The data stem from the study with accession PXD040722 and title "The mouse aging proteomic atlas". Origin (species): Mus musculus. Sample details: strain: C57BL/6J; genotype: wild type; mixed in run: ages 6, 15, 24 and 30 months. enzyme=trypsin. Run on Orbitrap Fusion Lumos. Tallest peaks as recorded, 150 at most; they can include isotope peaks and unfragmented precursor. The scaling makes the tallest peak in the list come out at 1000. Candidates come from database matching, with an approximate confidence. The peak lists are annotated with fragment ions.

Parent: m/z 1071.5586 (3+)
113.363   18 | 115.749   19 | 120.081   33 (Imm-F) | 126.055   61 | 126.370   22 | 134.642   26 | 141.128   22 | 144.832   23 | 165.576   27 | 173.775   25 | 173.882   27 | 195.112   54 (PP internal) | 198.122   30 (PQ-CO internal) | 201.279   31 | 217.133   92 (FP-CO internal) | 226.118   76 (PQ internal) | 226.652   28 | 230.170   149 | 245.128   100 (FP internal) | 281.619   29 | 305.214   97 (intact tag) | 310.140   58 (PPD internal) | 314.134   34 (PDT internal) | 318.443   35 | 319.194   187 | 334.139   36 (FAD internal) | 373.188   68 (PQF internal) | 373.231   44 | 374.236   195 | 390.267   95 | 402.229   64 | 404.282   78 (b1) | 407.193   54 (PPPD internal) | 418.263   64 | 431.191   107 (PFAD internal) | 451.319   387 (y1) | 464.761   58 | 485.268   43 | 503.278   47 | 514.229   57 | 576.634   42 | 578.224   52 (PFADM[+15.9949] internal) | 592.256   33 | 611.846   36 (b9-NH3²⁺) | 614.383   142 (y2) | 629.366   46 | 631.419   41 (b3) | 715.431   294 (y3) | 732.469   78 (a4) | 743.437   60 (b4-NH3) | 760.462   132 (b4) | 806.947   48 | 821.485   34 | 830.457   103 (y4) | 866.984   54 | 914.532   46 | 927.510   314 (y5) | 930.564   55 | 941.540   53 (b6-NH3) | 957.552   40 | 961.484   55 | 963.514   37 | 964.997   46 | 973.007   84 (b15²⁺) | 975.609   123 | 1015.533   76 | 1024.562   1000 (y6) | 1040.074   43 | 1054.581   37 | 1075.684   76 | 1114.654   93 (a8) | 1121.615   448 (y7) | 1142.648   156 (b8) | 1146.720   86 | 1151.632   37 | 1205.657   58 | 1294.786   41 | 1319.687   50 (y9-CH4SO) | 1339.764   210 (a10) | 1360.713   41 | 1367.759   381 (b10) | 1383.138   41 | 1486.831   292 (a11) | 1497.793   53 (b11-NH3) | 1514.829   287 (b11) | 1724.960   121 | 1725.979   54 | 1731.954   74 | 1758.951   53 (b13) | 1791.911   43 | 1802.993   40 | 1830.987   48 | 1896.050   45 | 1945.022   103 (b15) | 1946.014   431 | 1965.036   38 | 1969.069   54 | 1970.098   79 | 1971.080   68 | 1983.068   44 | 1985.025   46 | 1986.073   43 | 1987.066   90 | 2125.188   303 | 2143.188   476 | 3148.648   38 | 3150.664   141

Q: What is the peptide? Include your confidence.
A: [+304.2071]-VRAEPTPSPQFPFADM[+15.9949]PPPDTYK[+304.2071]
Probability correct: 99%